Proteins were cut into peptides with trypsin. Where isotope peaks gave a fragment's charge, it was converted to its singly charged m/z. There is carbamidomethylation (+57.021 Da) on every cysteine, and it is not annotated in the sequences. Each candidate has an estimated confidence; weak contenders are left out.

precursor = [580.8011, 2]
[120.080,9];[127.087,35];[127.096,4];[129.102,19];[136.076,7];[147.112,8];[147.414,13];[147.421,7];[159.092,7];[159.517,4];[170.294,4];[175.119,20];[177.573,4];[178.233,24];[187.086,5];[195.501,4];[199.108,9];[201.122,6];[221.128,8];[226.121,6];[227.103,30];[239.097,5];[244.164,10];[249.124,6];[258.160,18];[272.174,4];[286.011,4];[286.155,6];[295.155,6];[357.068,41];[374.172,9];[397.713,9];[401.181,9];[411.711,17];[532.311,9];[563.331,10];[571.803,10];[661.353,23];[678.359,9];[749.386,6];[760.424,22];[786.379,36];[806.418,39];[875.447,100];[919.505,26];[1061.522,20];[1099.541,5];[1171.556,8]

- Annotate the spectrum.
  147.112: y_1, 532.311: y_5, 661.353: y_6, 760.424: y_7, 875.447: y_8, 1061.522: y_9, 286.155: b_2, 401.181: b_3, 129.102: y_1-H2O, 258.160: a_2, 571.803: parent-H2O 2+, 159.092: immonium W

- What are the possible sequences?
  * VWDVESGQLK | 99%

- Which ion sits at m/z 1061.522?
  mz=1061.522; ion=y_9; description=the last 9 residues (WDVESGQLK), charge 1+